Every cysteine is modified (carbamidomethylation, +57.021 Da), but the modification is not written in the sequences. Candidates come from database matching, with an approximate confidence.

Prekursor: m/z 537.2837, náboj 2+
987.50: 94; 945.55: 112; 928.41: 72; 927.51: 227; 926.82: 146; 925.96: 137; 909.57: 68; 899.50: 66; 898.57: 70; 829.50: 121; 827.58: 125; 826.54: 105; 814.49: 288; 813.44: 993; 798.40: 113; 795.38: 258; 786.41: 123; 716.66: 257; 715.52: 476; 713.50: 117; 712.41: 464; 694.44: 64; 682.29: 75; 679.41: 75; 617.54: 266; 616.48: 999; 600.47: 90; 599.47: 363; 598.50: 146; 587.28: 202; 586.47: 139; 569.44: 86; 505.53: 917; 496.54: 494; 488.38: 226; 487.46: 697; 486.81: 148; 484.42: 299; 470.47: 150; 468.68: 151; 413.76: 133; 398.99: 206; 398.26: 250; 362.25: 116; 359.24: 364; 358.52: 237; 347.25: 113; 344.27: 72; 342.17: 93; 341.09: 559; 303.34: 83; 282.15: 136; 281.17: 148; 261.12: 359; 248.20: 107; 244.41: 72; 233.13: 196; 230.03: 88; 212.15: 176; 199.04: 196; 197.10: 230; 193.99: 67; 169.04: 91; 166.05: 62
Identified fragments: 248.20 is y2, 347.25 is y3, 484.42 is y4, 599.47 is y5, 712.41 is y6, 813.44 is y7, 261.12 is b2, 362.25 is b3, 826.54 is b7, 927.51 is b8, 694.44 is y6-H2O, 344.27 is b3-H2O, 233.13 is a2, 798.40 is a7, 600.47 is y5 M+1, 713.50 is y6 M+1, 814.49 is y7 M+1, 928.41 is b8 M+1
Ranking:
1) M(+15.99)LTIDHVTK 0.90
Mods: oxidation on M1 | Chemical formula: C46H80N12O15S | Calculated mass: 1072.5587 Da | Mass error: -5.4 ppm | Intensity explained: 29% | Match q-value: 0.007 | Protein match: Uncharacterized ABC transporter ATP-binding protein YhaQ (yhaQ, C0SPB4) | Order not fixed by the main ion series: M1-L2

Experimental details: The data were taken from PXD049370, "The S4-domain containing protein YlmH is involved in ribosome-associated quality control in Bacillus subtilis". Sample: Bacillus subtilis subsp. subtilis str. 168. Sample details: strain: 168; material: cells; medium: LB; extract: anti-FLAG affinity pull-down, in-gel tryptic digest. Digestion protease: trypsin. Data acquired on Q Exactive Plus. Expect fragment mass errors of up to 0.5 m/z.